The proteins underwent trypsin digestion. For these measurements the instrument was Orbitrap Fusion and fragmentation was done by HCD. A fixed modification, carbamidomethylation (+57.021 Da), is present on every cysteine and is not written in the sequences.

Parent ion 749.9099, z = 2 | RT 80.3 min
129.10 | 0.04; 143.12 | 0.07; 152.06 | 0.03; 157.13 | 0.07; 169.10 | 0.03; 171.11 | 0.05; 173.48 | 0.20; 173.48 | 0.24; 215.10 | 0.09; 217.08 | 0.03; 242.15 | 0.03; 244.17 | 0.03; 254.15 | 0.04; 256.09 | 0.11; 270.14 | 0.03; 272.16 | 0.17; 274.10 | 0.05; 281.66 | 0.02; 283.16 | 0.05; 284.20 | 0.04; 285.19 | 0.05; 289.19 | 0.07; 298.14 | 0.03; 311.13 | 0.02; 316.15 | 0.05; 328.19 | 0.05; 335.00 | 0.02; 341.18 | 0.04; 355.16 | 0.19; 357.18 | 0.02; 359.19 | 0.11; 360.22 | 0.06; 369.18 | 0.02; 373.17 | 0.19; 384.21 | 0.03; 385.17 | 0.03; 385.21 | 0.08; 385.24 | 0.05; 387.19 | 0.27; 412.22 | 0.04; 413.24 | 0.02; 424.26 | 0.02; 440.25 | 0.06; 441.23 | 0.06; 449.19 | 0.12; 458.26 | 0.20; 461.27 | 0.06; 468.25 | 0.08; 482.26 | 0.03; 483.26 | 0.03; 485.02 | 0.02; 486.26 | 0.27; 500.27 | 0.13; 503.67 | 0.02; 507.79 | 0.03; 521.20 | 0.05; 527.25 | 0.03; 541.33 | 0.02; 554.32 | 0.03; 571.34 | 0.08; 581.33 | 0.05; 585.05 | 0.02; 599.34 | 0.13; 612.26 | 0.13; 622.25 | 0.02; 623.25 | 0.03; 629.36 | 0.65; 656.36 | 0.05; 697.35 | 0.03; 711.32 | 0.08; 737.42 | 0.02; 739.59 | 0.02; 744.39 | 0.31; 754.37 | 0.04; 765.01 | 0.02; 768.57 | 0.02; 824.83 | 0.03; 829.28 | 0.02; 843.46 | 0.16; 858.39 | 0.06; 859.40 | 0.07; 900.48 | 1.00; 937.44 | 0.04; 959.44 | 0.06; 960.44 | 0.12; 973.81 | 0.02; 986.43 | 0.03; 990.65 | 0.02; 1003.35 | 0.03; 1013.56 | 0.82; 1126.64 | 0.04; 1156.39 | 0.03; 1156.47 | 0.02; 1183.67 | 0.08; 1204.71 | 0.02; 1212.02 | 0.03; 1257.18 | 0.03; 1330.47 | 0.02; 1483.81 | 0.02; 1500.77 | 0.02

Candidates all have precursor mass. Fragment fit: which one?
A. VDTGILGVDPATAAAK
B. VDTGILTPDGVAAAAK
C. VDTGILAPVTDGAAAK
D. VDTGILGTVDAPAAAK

A fits best.

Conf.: very high
Peak labels:
129.10 → y1-H2O
143.12 → internal-GI-CO
169.10 → internal-PA
171.11 → internal-GI
215.10 → b2
217.08 → internal-DT
256.09 → internal-DTG-H2O
270.14 → internal-PAT
272.16 → y3-NH3
274.10 → internal-DTG
284.20 → internal-GIL
289.19 → y3
298.14 → b3-H2O
316.15 → b3
341.18 → internal-PATA
355.16 → b4-H2O
360.22 → y4
369.18 → internal-GVDP
373.17 → b4
385.17 → internal-DPAT
385.21 → internal-LGVD
385.24 → internal-TGIL
387.19 → internal-DTGI
412.22 → internal-PATAA
458.26 → a5
461.27 → y5
468.25 → b5-H2O
483.26 → internal-PATAAA
486.26 → b5
571.34 → a6
581.33 → b6-H2O
599.34 → b6
629.36 → y7
656.36 → b7
737.42 → b8-H2O
744.39 → y8
843.46 → y9
900.48 → y10
1013.56 → y11
1126.64 → y12
1183.67 → y13